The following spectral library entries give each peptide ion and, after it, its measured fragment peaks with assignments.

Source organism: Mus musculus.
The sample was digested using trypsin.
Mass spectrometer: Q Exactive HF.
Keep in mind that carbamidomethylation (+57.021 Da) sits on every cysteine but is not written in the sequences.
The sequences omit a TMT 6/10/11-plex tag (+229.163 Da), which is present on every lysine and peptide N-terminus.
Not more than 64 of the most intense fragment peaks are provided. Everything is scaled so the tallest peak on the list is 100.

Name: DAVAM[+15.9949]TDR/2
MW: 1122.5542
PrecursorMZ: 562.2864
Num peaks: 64
110.072 8
112.087 16 imm(R-NH3)
113.071 4
115.087 10
116.071 12
120.081 7
157.109 4 y1-H2O
158.093 23 y1-NH3
173.150 13
175.119 100 y1
175.156 4
176.160 9
186.153 11
188.160 11
215.114 4
217.082 5 internal TD
230.170 75 tag ion
255.145 4
273.120 10 y2-NH3
273.213 10
290.146 17 y2
312.167 6
317.203 11 a1
344.215 4
345.197 31 b1
374.167 10 y3-NH3
376.276 9
388.239 12 a2
391.193 8 y3
399.162 15
416.235 36 b2
446.199 5
457.204 5
474.235 4 y4-CH4SO
487.308 40 a3
493.286 5
508.275 10
509.264 4
512.303 5
515.303 47 b3
517.239 4
529.787 5
530.286 86 parent-CH4SO++
545.269 8 y5-CH4SO
554.773 5
558.346 4 a4
569.325 6
586.341 41 b4
632.320 6
644.335 7 y6-CH4SO
669.379 16 b5-CH4SO
715.374 37 y7-CH4SO
779.419 9
830.398 6
885.455 14 b7-CH4SO
893.461 11
901.440 16
902.437 25
904.448 18
905.447 19
965.503 7
966.519 9
967.535 4
968.513 9
Certainty: confident, 99%

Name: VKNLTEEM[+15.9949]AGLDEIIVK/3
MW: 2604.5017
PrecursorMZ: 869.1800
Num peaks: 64
102.056 6 imm(E)
110.072 18
120.081 23
136.076 21
173.150 5
175.119 13
176.160 6
183.150 9
185.093 6
188.160 6
193.098 7
211.145 7
230.171 85 tag ion
245.077 7
259.105 7
301.244 9 a1
315.260 6
329.239 6 b1
343.255 13
345.198 6
358.161 6 internal LDE
359.213 11
376.276 100 y1
400.773 5 b3++
423.141 10
443.319 8
457.315 5 b4++
472.297 9
474.296 14
475.345 60 y2
489.361 7
507.840 8 b5++
545.334 13
558.363 8
570.382 10
572.362 17 b6++
588.429 29 y3
602.357 9
619.369 7
620.351 13
622.415 17
622.885 11
631.326 8
636.884 33 b7++
666.358 9
678.401 19
693.452 16
701.514 10 y4
710.402 6 b8++
713.921 10
730.414 17
742.432 16
820.483 6
822.493 8
830.556 7 y5
856.487 15
859.459 11
921.009 7
945.585 7 y6
974.484 15
1115.698 5 y8
1272.757 6 b7
1284.570 6
1347.588 5
Certainty: confident, 99%

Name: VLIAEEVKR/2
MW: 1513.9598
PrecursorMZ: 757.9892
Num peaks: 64
110.072 11
112.088 3 imm(R-NH3)
116.071 2
120.081 2
155.126 2
156.123 3
158.093 3 y1-NH3
158.137 3
173.150 6
175.119 20 y1
175.156 3
176.160 6
186.153 6
188.160 7
229.167 2
230.171 100 tag ion
273.213 3
301.244 26 a1
313.244 3
328.256 2
329.239 36 b1
359.212 3
376.276 9
414.329 4 a2
442.323 25 b2
472.347 2
473.324 2
515.351 3 y2-NH3
527.411 2 a3
530.351 2
532.378 2 y2
555.408 10 b3
571.416 2
614.422 2 y3-NH3
626.445 5 b4
631.446 6 y3
658.416 4
679.935 5
727.973 2
728.473 3
743.469 2 y4-NH3
749.477 5 parent-NH3++
749.977 5 parent-NH3++ isotope
755.490 4 b5
760.489 5 y4
884.531 6 b6
889.530 2 y5
900.543 2
943.545 3 y6-NH3
960.570 7 y6
983.598 2 b7
1013.626 2
1031.639 2
1056.631 2 y7-NH3
1073.654 6 y7
1169.714 2 y8-NH3
1184.731 2
1186.740 11 y8
1285.810 3
1340.820 3
1343.833 3
1356.846 3
1357.845 13
1360.855 13
Certainty: confident, 99%

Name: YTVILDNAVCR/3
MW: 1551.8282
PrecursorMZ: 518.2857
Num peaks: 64
112.051 4
112.088 4 imm(R-NH3)
116.071 4
120.081 4
133.043 7 imm(C(cam))
143.118 3
158.093 9 y1-NH3
175.119 26 y1
183.113 4 internal TV-H2O
185.056 3
186.088 4 internal NA
199.181 4
201.124 3 internal TV
203.060 4
212.067 3
229.119 5 internal LD
230.078 14 internal DN
230.171 27 tag ion
256.093 3
260.107 4 internal VC
275.118 4
285.156 4 internal NAV
300.113 3
301.097 3
301.115 12 internal DNA
318.123 26 y2-NH3
335.150 19 y2
337.151 3
343.162 3 internal LDN
343.209 2
355.161 5
365.239 8 a1
376.276 8
393.234 29 b1
414.198 3 internal LDNA
417.191 5 y3-NH3
434.219 23 y3
450.256 16
450.292 4
458.282 4
466.288 14 a2
476.271 17 b2-H2O
493.274 4
494.282 92 b2
505.256 15 y4
521.329 5
549.325 13
565.356 28 a3
571.367 6
575.340 18 b3-H2O
592.348 6
593.351 100 b3
602.273 9 y5-NH3
619.299 35 y5
678.439 5 a4
706.435 39 b4
717.300 10 y6-NH3
718.434 5
734.326 27 y6
745.294 2
819.520 2 b5
830.384 7 y7-NH3
847.410 12 y7
934.545 6 b6
Certainty: confident, 99%

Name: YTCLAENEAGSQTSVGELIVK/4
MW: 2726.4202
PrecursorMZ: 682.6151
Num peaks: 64
101.072 8 imm(Q)
102.056 15 imm(E)
116.017 5
133.043 3 imm(C(cam))
157.097 3 internal VG
171.076 3
185.165 3
187.072 7 internal GE
198.088 4 internal SQ-H2O
199.072 3
199.181 5
201.087 8 internal AE
212.103 6 internal QT-H2O
213.087 4
216.099 8 internal SQ
226.083 14 internal EN-H2O
230.114 4 internal QT
230.171 24 tag ion
243.134 3 internal EL
244.093 14 internal EN
264.099 3
273.150 3
297.119 3 internal AEN-H2O
299.135 5
300.156 7 internal GEL
315.131 5 internal AEN
327.660 3
338.099 5
338.698 3
355.126 4
365.240 3 a1
375.274 3
376.276 71 y1
384.204 4
393.235 10 b1
419.721 6
474.342 5
475.345 100 y2
494.282 11 b2
511.309 7
529.338 3
563.304 14
588.430 43 y3
605.786 14
626.319 10 a3
636.303 3 b3-H2O
653.311 3
654.314 54 b3
676.390 3
701.515 12 y4
739.403 12 a4
766.401 3
767.398 45 b4
810.440 4 a5
830.558 4 y5
838.435 41 b5
887.578 14 y6
939.484 4 a6
967.478 28 b6
1073.682 3 y8
1081.522 8 b7
1210.565 7 b8
1281.599 5 b9
1338.612 3 b10
Certainty: confident, 99%

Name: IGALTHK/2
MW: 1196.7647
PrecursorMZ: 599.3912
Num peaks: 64
110.072 16 imm(H)
155.126 2
156.077 2
156.123 2
158.137 2
159.133 2
173.150 5
175.119 2
175.157 2
176.160 5
186.153 5
188.160 8
229.166 3
230.170 100 tag ion
239.115 3 internal TH
247.197 2
248.181 2
273.213 2
301.244 2
315.260 17 a1
343.255 15 b1
359.250 1 y1-NH3
376.276 29 y1
393.234 1
400.276 11 b2
402.219 3
443.319 7 a3
456.339 2
471.314 19 b3
473.328 2
477.324 3
487.308 2
497.283 2
498.267 1
504.335 3
513.334 17 y2
556.403 4 a4
567.361 2
584.398 13 b4
593.398 1
594.402 2
603.404 2
604.410 2
614.383 13 y3
641.419 2
644.321 1
657.451 2 a5
667.436 3 b5-H2O
685.448 8 b5
698.401 1
713.343 2
727.468 4 y4
731.355 2
794.513 3 a6
798.510 2 y5
804.492 1 b6-H2O
822.503 3 b6
840.518 3
855.526 10 y6
968.615 3
1022.634 2
1039.652 6
1040.652 12
1042.661 8
Certainty: confident, 99%